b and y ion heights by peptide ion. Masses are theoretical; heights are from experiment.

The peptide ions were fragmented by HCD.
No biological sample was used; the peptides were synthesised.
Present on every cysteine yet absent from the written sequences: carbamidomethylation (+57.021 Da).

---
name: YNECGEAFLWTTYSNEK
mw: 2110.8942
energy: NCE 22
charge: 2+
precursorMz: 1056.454
masses: [278.114,407.156,477.230,640.294,741.341,753.251,842.389,917.901,971.356,1028.468,1084.440,1141.552,1270.520,1288.621,1359.658,1545.722,1705.753]
heights: [16,14,41,12,19,17,80,44,19,100,40,77,16,64,44,36,15]
ann: ["b2","b3","y4","y5","y6","b6","y7","y15 2+","b8","y8","b9","y9","b10","y10","y11","y13","y14"]

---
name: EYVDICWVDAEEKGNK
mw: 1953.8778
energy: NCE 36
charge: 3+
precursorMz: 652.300
masses: [147.113,261.156,293.113,318.177,388.201,445.714,446.272,495.249,507.209,575.315,588.288,668.304,704.357,724.846,775.394,890.421,989.490,1175.569,1335.600]
heights: [17,9,28,36,7,7,34,7,3,33,7,20,19,2,45,100,73,30,7]
ann: ["y1","y2","b2","y3","y7 2+","y8 2+","y4","y9 2+","b4","y5","y10 2+","y11 2+","y6","y12 2+","y7","y8","y9","y10","y11"]

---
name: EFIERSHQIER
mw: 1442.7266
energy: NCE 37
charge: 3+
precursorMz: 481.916
masses: [175.119,209.126,273.156,277.118,304.162,341.685,385.201,417.246,450.222,463.252,514.251,527.773,545.304,570.793,584.315,657.849,675.346,682.363,762.378,769.395,899.437,1140.580]
heights: [69,1,1,9,21,8,5,40,6,35,1,73,43,1,100,23,2,9,1,13,2,1]
ann: ["y1","y3 2+","y4 2+","b2","y2","y5 2+","y6 2+","y3","b7 2+","y7 2+","b8 2+","y8 2+","y4","b9 2+","y9 2+","y10 2+","b5","y5","b6","y6","b7","b9"]

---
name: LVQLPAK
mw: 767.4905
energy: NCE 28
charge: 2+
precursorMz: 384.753
masses: [147.113,213.160,218.150,315.203,341.218,428.287,556.345,655.414]
heights: [47,37,6,100,15,26,90,43]
ann: ["y1","b2","y2","y3","b3","y4","y5","y6"]

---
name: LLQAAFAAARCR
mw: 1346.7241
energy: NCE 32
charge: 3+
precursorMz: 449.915
masses: [175.119,227.175,281.648,317.166,335.150,352.685,355.234,426.219,461.737,491.251,497.256,561.285,562.288,617.827,633.325,704.362,851.430,922.468,993.505]
heights: [5,7,1,2,2,7,2,10,20,1,52,100,13,26,2,3,2,2,1]
ann: ["y1","b2","y4 2+","y5 2+","y2","y6 2+","b3","y7 2+","y8 2+","y3","y9 2+","y10 2+","y4","y11 2+","y5","y6","y7","y8","y9"]

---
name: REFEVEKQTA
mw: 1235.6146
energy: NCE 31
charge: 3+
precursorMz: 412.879
masses: [191.103,286.151,319.161,433.219,447.256,523.767,562.262,576.299,661.330,675.367,790.373,918.468]
heights: [7,34,5,69,14,12,100,19,17,5,20,10]
ann: ["y2","b2","y3","b3","y4","b8 2+","b4","y5","b5","y6","b6","b7"]

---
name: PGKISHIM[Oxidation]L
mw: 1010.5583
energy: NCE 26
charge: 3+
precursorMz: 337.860
masses: [132.102,155.081,242.150,279.137,283.176,310.679,365.202,367.221,392.221,396.261,440.739,457.760,483.293,529.280,616.312,620.352,729.396,733.436]
heights: [15,5,1,5,6,52,1,100,2,3,28,1,1,1,2,22,2,3]
ann: ["y1","b2","b5 2+","y2","b3","b6 2+","y6 2+","b7 2+","y3","b4","b8 2+","y8 2+","b5","y4","y5","b6","y6","b7"]